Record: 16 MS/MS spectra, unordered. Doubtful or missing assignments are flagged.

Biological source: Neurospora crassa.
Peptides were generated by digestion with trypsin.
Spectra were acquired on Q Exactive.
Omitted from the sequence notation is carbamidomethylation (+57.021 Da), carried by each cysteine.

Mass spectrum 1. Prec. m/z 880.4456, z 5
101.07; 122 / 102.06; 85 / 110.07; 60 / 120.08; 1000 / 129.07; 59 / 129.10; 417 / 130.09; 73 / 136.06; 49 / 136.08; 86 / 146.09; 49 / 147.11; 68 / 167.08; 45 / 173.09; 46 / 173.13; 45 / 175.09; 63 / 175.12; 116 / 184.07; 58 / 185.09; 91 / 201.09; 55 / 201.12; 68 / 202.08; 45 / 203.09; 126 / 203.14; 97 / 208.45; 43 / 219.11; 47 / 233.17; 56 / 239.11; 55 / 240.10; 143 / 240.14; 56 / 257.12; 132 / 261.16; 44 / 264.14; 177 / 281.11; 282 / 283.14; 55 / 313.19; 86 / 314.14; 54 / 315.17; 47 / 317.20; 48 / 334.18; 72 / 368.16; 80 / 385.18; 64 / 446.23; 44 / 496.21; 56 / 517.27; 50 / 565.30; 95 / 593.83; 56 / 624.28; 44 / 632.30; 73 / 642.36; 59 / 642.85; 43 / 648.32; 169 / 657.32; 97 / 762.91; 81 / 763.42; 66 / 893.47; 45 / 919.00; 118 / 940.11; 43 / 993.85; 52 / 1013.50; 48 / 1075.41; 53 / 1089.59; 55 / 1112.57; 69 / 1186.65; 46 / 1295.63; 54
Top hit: VTS(ph)PPPKPAPTQQQQQQQQQQQPSKPSGPPPVAEKPSSFK, probability 40%; alternatively VTSPPPKPAPT(ph)QQQQQQQQQQQPSKPSGPPPVAEKPSSFK, probability 15%; alternatively VTSPPPKPAPTQQQQQQQQQQQPS(ph)KPSGPPPVAEKPSSFK, probability 5%; alternatively other, probability 40%
Too few site-determining ions to place the modification firmly.
Fragment matches (top candidate): 101.07 = imm Q, 102.06 = imm E, 120.08 = imm F, 129.10 = y1-H2O+, 130.09 = y1-NH3+, 147.11 = y1+, 173.13 = a2+, 201.12 = b2+, 313.19 = internal PSK, 385.18 = b7-H2O++, 565.30 = y5+, 593.83 = y11++, 632.30 = b12-H2O++, 642.36 = y12++, 762.91 = y15++, 893.47 = y8+, 919.00 = y18++, 1089.59 = y10+, 1186.65 = y11+

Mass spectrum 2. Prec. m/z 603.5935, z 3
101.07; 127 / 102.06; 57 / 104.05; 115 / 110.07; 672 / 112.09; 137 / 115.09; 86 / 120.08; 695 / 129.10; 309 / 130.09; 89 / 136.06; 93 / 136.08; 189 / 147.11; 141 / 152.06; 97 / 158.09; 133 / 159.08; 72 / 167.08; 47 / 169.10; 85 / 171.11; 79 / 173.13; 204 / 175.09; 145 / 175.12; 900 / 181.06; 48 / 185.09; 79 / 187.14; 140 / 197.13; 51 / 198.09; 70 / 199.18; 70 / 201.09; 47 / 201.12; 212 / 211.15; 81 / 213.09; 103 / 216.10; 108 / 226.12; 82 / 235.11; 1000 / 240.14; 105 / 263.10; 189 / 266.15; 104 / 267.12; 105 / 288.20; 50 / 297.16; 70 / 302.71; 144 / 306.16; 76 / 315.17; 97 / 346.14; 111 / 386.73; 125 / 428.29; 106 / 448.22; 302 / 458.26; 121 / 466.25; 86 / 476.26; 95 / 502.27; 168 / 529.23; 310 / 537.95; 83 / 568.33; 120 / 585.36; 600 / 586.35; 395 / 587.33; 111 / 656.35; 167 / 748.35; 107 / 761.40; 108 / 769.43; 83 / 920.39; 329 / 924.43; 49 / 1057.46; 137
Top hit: DFTVSAMHGDMDQAQR, probability 90%
Fragment matches: 101.07 = imm Q, 104.05 = imm M, 110.07 = imm H, 112.09 = imm R-NH3, 120.08 = imm F, 158.09 = y1-NH3+, 159.08 = internal SA, 173.13 = internal TV-CO, 175.12 = y1+, 201.12 = internal TV, 235.11 = a2+, 263.10 = b2+, 346.14 = b3-H2O+, 502.27 = y4+, 529.23 = y9++, 748.35 = y6+, 920.39 = y8+, 1057.46 = y9+

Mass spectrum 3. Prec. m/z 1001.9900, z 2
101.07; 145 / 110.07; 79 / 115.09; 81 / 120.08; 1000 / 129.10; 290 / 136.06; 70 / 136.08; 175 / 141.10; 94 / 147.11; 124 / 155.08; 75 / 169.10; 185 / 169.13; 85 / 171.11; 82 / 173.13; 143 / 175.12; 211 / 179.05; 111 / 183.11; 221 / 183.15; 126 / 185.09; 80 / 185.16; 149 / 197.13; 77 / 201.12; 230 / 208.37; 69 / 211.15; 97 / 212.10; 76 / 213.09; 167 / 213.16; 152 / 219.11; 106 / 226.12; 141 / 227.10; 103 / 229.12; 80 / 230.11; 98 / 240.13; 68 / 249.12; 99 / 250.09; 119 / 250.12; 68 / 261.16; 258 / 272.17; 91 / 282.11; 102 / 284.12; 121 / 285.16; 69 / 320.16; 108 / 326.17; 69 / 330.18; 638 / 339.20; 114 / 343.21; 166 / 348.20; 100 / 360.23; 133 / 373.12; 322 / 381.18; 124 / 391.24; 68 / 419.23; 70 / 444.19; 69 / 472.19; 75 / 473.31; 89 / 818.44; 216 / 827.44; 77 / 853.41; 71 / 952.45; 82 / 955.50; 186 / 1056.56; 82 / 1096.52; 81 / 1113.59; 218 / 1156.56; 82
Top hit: VTFAPDCVGPEVEEIVNK, probability 99%
Fragment matches: 120.08 = imm F, 129.10 = y1-H2O+, 147.11 = y1+, 173.13 = a2+, 183.11 = b2-H2O+, 201.12 = b2+, 261.16 = y2+, 284.12 = internal APD, 320.16 = internal TFA, 326.17 = internal PEV, 330.18 = b3-H2O+, 348.20 = b3+, 360.23 = y3+, 373.12 = internal PDC, 391.24 = a4+, 419.23 = b4+, 472.19 = internal PDCV, 473.31 = y4+, 952.45 = y17++, 1056.56 = y9+, 1113.59 = y10+

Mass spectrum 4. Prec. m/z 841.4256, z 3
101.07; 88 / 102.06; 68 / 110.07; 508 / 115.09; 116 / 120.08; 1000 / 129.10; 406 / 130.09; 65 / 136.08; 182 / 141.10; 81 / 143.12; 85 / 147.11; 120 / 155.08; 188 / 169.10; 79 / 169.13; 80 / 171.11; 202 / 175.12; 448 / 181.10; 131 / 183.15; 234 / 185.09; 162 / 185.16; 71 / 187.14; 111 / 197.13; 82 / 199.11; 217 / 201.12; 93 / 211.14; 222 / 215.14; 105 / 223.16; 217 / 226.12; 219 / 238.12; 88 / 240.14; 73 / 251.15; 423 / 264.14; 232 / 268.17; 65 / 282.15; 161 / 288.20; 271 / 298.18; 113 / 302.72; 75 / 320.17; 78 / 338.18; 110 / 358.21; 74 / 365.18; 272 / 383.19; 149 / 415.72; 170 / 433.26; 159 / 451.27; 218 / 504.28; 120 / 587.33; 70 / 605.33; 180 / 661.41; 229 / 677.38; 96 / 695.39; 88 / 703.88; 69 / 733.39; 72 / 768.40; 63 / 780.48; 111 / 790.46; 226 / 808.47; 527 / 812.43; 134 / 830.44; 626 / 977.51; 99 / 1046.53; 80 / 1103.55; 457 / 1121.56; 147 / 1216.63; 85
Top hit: HLSLPLFPTTTIGS(ph)FPQTSEIR, probability 80%; alternatively HLSLPLFPTTT(ph)IGSFPQTSEIR, probability 5%; alternatively HLSLPLFPTT(ph)TIGSFPQTSEIR, probability 5%
Too few site-determining ions to place the modification firmly.
Fragment matches (top candidate): 101.07 = imm Q, 102.06 = imm E, 110.07 = imm H, 120.08 = imm F, 143.12 = internal IG-CO, 171.11 = internal IG, 175.12 = y1+, 181.10 = internal PT-H2O, 183.15 = internal LP-CO, 187.14 = internal TI-CO, 197.13 = internal TI-H2O, 199.11 = internal PT, 201.12 = internal LS, 211.14 = internal LP, 215.14 = internal TI, 223.16 = a2+, 226.12 = internal PQ, 251.15 = b2+, 288.20 = y2+, 298.18 = internal SLP, 320.17 = b3-H2O+, 338.18 = b3+, 358.21 = internal PLF, 415.72 = y7++, 433.26 = b4-H2O+, 451.27 = b4+, 504.28 = y4+, 587.33 = y5-H2O+, 605.33 = y5+, 661.41 = b6+, 733.39 = y6+, 780.48 = a7+, 790.46 = b7-H2O+, 808.47 = b7+, 812.43 = y7-H2O+, 830.44 = y7+, 977.51 = y8+, 1046.53 = y9-H3PO4+, 1103.55 = y10-H3PO4+, 1216.63 = y11-H3PO4+

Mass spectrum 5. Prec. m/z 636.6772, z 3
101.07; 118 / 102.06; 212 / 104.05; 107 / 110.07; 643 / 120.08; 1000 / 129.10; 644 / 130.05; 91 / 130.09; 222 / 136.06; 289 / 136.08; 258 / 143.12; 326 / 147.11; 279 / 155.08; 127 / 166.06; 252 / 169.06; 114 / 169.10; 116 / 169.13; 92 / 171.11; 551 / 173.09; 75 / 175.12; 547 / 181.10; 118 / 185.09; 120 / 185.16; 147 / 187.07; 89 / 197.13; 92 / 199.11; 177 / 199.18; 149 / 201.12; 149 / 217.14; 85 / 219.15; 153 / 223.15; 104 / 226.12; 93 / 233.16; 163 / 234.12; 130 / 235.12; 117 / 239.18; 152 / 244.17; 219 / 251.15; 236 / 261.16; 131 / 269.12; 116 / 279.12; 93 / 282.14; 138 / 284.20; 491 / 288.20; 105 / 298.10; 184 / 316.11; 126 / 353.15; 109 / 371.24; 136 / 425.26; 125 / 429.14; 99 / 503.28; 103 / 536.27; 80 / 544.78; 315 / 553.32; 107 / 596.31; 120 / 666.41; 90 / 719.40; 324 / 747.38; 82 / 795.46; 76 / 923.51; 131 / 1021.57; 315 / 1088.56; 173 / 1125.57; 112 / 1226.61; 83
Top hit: GLLVPTTTSDQELQHLR, probability 99%
Fragment matches: 101.07 = imm Q, 102.06 = imm E, 110.07 = imm H, 143.12 = a2+, 171.11 = b2+, 175.12 = y1+, 284.20 = b3+, 288.20 = y2+, 425.26 = y3+, 553.32 = y4+, 666.41 = y5+, 795.46 = y6+, 923.51 = y7+, 1125.57 = y9+, 1226.61 = y10+

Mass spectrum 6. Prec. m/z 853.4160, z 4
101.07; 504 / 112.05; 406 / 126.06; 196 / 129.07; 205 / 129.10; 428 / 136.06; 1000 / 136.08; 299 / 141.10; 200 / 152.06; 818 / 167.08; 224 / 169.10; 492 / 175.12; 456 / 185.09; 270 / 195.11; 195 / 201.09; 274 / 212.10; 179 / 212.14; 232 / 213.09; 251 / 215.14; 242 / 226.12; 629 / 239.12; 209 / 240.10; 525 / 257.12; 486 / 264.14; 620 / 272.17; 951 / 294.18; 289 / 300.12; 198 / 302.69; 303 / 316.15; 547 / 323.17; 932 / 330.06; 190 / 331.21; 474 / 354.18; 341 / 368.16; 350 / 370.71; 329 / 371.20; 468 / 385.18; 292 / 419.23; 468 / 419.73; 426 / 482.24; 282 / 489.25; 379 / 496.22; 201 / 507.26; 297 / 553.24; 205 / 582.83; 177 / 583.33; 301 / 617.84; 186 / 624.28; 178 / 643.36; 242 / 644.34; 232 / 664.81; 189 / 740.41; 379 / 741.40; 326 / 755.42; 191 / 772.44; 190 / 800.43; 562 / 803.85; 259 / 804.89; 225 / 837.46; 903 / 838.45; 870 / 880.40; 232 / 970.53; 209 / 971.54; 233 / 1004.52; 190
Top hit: ELPPQPS(ph)PPVPQQQQQQQQQTTPPPTNGVR, probability 20%; alternatively ELPPQPSPPVPQQQQQQQQQTT(ph)PPPTNGVR, probability 20%; alternatively ELPPQPSPPVPQQQQQQQQQT(ph)TPPPTNGVR, probability 20%; alternatively other, probability 40%
Too few site-determining ions to place the modification firmly.
Fragment matches (top candidate): 101.07 = imm Q, 175.12 = y1+, 215.14 = a2+, 331.21 = y3+, 370.71 = y7++, 419.23 = y8++, 643.36 = y6+, 644.34 = b6-H2O+, 740.41 = y7+, 837.46 = y8+

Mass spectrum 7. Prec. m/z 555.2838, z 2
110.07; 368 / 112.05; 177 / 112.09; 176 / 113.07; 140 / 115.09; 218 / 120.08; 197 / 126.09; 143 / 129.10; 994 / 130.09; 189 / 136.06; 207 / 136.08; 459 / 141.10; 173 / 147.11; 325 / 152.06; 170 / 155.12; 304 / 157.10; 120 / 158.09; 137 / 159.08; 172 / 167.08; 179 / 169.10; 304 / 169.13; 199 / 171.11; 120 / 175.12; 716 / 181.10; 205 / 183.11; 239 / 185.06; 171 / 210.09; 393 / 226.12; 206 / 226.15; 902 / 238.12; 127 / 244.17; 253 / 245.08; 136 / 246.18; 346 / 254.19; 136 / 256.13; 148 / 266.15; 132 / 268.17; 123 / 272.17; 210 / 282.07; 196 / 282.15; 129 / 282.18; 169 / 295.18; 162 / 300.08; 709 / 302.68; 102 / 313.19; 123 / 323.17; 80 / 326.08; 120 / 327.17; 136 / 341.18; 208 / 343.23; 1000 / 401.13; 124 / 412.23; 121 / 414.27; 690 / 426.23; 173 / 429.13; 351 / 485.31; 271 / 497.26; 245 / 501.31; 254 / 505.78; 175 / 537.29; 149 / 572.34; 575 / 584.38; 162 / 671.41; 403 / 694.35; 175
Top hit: GTS(ph)LVASPAVK, probability 90%; alternatively GT(ph)SLVASPAVK, probability 10%
Too few site-determining ions to place the modification firmly.
Fragment matches (top candidate): 129.10 = y1-H2O+, 130.09 = y1-NH3+, 147.11 = y1+, 159.08 = b2+, 246.18 = y2+, 326.08 = b3+, 341.18 = b4-H3PO4+, 414.27 = y4+, 501.31 = y5+, 572.34 = y6+, 671.41 = y7+

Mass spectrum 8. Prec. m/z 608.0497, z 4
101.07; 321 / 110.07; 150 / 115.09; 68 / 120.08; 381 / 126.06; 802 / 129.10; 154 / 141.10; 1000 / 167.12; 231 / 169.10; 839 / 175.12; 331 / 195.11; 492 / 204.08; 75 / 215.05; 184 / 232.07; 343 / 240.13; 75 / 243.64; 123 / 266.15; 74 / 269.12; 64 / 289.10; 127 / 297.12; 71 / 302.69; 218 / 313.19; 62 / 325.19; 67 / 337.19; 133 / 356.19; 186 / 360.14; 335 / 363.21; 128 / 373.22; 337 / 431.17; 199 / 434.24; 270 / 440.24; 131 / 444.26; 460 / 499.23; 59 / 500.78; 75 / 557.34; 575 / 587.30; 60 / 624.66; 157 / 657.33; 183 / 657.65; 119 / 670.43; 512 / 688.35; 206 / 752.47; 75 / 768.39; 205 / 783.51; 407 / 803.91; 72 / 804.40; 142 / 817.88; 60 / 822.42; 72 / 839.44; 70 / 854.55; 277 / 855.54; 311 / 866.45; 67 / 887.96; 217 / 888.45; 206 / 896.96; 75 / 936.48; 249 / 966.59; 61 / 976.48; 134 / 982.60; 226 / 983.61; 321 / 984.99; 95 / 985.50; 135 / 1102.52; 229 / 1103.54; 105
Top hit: APPPPPPAAPPRT(ph)PTTDTFHQR, probability 80%; alternatively APPPPPPAAPPRTPT(ph)TDTFHQR, probability 10%; alternatively APPPPPPAAPPRTPTT(ph)DTFHQR, probability 10%
Too few site-determining ions to place the modification firmly.
Fragment matches (top candidate): 101.07 = imm Q, 110.07 = imm H, 120.08 = imm F, 141.10 = a2+, 169.10 = b2+, 175.12 = y1+, 240.13 = internal PAA, 266.15 = b3+, 363.21 = b4+, 440.24 = y3+, 587.30 = y4+, 688.35 = y5+, 768.39 = y13-H3PO4++, 803.91 = y14-H3PO4++, 822.42 = b17-H3PO4++, 839.44 = y15-H3PO4++, 887.96 = y16-H3PO4++, 936.48 = y17-H3PO4++, 984.99 = y18-H3PO4++, 985.50 = y18-H3PO4++ iso1, 1102.52 = y9+

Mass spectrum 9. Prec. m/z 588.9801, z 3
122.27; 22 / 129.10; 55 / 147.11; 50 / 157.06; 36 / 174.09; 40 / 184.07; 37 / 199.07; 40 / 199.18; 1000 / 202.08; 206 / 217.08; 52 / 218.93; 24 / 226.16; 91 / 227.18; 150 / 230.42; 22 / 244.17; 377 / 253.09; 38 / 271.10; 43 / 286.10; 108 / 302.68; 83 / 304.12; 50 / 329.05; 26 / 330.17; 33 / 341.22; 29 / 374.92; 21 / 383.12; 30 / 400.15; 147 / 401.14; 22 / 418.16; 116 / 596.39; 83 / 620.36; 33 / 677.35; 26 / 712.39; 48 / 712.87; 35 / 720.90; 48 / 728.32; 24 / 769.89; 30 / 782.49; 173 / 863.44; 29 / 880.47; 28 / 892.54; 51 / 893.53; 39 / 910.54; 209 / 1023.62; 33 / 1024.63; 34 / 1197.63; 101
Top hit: LINSSEIQSVLRT(ph)PK, probability 99%
Fragment matches: 129.10 = y1-H2O+, 147.11 = y1+, 174.09 = internal NS-CO, 184.07 = internal NS-H2O, 199.07 = internal SE-H2O, 199.18 = a2+, 202.08 = internal NS, 217.08 = internal SE, 226.16 = y2-H2O+, 227.18 = b2+, 244.17 = y2+, 286.10 = internal SSE-H2O, 304.12 = internal SSE, 330.17 = internal SEI, 341.22 = b3+, 418.16 = internal NSSE, 596.39 = y5-H3PO4+, 620.36 = y11-H3PO4++, 677.35 = y5-NH3+, 712.39 = b13-H3PO4++, 712.87 = y12++, 720.90 = y13-H3PO4++, 769.89 = y13++, 782.49 = y7-H3PO4+, 863.44 = y7-NH3+, 880.47 = y7+, 910.54 = y8-H3PO4+, 1023.62 = y9-H3PO4+, 1024.63 = y9-H3PO4+ iso1

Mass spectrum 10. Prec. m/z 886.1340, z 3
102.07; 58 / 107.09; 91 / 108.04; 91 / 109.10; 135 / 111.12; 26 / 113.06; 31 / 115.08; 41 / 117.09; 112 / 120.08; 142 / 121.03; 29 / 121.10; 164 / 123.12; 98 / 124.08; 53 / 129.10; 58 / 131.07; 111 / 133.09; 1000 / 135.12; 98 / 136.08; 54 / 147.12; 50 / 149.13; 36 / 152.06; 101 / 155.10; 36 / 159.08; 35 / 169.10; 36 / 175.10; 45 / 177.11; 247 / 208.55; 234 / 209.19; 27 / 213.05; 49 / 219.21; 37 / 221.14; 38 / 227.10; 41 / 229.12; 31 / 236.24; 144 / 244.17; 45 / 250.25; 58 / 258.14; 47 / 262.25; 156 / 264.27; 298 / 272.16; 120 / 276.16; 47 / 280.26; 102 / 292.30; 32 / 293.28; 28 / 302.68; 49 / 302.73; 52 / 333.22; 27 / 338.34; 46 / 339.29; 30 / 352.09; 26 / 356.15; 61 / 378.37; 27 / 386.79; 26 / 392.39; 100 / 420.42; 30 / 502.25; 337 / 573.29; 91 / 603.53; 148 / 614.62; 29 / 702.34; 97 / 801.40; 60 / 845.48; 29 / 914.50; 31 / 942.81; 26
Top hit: TGLVDASGVASLLGTTEVAIVEAPEEK, probability 90%
Fragment matches: 129.10 = y1-H2O+, 147.12 = y1+, 159.08 = b2+, 244.17 = a3+, 258.14 = y2-H2O+, 272.16 = b3+, 276.16 = y2+, 502.25 = y4+, 573.29 = y5+, 702.34 = y6+, 801.40 = y7+

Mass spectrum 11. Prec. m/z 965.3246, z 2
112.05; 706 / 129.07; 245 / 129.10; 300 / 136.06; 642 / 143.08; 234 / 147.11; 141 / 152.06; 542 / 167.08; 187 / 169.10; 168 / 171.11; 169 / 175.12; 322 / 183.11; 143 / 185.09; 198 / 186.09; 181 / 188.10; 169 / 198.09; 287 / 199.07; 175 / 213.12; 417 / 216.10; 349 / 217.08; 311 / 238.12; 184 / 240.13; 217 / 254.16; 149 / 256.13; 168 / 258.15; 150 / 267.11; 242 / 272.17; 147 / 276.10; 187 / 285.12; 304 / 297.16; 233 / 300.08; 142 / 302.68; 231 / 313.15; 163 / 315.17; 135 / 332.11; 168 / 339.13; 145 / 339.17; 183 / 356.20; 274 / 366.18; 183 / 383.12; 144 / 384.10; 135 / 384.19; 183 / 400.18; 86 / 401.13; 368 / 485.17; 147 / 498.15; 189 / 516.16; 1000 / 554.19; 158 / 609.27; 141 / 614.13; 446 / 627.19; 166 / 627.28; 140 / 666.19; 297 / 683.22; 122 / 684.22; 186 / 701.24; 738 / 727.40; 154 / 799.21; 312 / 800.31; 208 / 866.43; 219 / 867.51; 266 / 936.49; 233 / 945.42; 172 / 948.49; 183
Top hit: AGSSVGDAMS(ph)AVGQDSDS(ph)E, probability 25%; alternatively AGSS(ph)VGDAMSAVGQDSDS(ph)E, probability 15%; alternatively AGS(ph)SVGDAMSAVGQDSDS(ph)E, probability 10%; alternatively AGSSVGDAMSAVGQDS(ph)DS(ph)E, probability 5%; alternatively other, probability 45%
Too few site-determining ions to place the modification firmly.
Fragment matches (top candidate): 129.07 = b2+, 188.10 = a3+, 198.09 = b3-H2O+, 216.10 = b3+, 217.08 = y2-H3PO4+, 285.12 = b4-H2O+, 332.11 = y3-H3PO4+, 384.19 = b5-H2O+, 614.13 = y5-H2O+, 627.28 = b8-H2O+, 799.21 = y7-H2O+

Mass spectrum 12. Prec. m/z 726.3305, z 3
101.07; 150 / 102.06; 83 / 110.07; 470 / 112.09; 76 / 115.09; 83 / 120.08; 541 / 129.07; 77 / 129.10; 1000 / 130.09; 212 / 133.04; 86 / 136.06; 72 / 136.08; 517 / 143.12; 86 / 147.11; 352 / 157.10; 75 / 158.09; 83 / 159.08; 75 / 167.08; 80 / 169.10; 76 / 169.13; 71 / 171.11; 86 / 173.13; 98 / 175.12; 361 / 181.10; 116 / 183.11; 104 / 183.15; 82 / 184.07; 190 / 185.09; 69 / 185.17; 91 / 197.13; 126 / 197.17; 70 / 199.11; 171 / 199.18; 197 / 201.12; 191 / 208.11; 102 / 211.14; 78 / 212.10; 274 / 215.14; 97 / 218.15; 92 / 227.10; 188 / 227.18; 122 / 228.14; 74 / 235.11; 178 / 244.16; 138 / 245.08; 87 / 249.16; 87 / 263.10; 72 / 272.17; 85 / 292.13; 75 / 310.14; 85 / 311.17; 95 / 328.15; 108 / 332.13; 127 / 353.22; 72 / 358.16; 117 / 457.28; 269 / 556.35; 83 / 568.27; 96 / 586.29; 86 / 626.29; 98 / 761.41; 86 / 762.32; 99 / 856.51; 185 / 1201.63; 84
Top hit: KLEDLCPS(ph)THNMDVPNVK, probability 30%; alternatively KLEDLCPST(ph)HNMDVPNVK, probability 30%; alternatively other, probability 40%
Too few site-determining ions to place the modification firmly.
Fragment matches (top candidate): 102.06 = imm E, 110.07 = imm H, 129.10 = y1-H2O+, 130.09 = y1-NH3+, 133.04 = imm C(cam), 147.11 = y1+, 353.22 = b3-H2O+, 457.28 = y4+, 556.35 = y5+, 762.32 = b13-H3PO4++

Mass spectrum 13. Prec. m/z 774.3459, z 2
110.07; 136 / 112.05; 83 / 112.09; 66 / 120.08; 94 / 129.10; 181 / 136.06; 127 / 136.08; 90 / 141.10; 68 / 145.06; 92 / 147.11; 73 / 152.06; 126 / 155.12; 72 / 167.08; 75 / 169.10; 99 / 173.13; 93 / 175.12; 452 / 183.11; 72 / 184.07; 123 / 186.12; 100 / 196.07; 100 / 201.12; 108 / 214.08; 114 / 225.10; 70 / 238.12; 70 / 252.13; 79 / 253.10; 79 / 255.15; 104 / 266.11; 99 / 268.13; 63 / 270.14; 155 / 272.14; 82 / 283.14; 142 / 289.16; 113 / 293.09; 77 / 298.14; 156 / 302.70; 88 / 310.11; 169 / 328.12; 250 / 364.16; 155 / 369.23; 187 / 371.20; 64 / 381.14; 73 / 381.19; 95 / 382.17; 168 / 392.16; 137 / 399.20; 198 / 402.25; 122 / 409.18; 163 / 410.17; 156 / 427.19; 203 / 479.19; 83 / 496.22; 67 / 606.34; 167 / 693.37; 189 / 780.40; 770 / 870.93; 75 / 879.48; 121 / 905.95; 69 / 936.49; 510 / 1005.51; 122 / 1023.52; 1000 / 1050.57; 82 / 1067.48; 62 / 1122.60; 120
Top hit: GSS(ph)NVSGVSSGFLNR, probability 90%; alternatively GS(ph)SNVSGVSSGFLNR, probability 10%
Too few site-determining ions to place the modification firmly.
Fragment matches (top candidate): 112.09 = imm R-NH3, 120.08 = imm F, 145.06 = b2+, 175.12 = y1+, 214.08 = b3-H3PO4+, 272.14 = y2-NH3+, 289.16 = y2+, 328.12 = b4-H3PO4+, 402.25 = y3+, 427.19 = b5-H3PO4+, 606.34 = y5+, 693.37 = y6+, 780.40 = y7+, 879.48 = y8+, 936.49 = y9+, 1005.51 = y10-H2O+, 1023.52 = y10+, 1122.60 = y11+

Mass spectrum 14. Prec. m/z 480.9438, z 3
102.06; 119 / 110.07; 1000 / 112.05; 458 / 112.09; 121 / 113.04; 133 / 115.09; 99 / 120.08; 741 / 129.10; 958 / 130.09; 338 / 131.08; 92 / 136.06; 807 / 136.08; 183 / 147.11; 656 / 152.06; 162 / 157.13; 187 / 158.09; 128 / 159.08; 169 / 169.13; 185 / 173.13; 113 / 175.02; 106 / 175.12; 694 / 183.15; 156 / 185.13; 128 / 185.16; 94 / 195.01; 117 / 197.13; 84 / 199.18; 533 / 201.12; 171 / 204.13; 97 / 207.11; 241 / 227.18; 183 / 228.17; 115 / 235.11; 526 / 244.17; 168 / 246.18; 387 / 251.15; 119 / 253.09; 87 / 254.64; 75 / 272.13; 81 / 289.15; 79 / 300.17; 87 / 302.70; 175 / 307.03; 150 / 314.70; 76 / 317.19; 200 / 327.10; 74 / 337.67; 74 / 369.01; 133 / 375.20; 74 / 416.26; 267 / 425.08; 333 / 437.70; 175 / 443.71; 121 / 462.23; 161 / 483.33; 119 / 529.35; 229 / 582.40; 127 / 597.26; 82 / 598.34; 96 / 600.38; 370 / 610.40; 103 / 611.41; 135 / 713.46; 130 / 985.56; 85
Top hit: DGSGVGAALIALVAAR, probability 90%
Fragment matches: 112.09 = imm R-NH3, 158.09 = y1-NH3+, 175.12 = y1+, 300.17 = y3-NH3+, 317.19 = y3+, 416.26 = y4+, 529.35 = y5+, 597.26 = b8-H2O+, 600.38 = y6+, 713.46 = y7+

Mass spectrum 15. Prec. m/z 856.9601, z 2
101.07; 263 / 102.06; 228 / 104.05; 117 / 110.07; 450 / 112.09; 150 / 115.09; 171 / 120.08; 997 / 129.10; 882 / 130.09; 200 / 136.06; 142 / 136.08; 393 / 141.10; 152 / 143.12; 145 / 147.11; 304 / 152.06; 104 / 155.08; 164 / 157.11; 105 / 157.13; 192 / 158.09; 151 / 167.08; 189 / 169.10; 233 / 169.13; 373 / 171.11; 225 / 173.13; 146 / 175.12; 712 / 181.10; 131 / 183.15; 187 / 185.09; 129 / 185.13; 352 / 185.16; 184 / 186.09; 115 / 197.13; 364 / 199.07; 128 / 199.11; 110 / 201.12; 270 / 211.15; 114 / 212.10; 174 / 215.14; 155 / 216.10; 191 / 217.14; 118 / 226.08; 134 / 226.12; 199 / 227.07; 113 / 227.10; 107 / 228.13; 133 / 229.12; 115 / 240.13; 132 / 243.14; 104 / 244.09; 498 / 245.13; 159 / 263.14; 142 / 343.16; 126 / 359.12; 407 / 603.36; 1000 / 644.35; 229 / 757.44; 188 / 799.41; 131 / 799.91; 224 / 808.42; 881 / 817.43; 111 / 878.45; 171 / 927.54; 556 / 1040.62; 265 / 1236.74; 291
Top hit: MGSSNPVIGLLGGGQLGR, probability 90%
Fragment matches: 101.07 = imm Q, 104.05 = imm M, 112.09 = imm R-NH3, 157.11 = y1-H2O+, 158.09 = y1-NH3+, 175.12 = y1+, 644.35 = y7+, 757.44 = y8+, 927.54 = y10+, 1040.62 = y11+, 1236.74 = y13+

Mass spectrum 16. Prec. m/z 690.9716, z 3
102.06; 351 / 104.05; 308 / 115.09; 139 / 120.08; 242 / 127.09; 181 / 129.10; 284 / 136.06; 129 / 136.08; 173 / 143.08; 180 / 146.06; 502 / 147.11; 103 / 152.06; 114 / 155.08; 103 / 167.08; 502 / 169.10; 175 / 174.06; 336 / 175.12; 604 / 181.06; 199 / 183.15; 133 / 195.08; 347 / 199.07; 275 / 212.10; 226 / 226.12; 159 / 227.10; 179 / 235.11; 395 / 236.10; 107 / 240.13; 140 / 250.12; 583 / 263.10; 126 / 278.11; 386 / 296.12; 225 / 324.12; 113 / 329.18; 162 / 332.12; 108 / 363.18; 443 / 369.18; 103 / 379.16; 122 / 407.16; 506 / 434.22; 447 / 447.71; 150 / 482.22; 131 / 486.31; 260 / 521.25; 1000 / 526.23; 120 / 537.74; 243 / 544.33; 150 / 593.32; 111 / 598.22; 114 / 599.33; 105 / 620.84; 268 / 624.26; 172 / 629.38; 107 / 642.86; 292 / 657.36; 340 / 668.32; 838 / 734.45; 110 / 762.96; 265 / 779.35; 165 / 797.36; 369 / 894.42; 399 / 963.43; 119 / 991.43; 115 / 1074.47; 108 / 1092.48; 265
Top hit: DFS(ph)AAAESEAAAAAAPAAEAAK, probability 45%; alternatively DFSAAAES(ph)EAAAAAAPAAEAAK, probability 15%; alternatively other, probability 40%
Too few site-determining ions to place the modification firmly.
Fragment matches (top candidate): 102.06 = imm E, 120.08 = imm F, 129.10 = y1-H2O+, 147.11 = y1+, 235.11 = a2+, 263.10 = b2+, 329.18 = y7++, 332.12 = b3-H3PO4+, 657.36 = y7+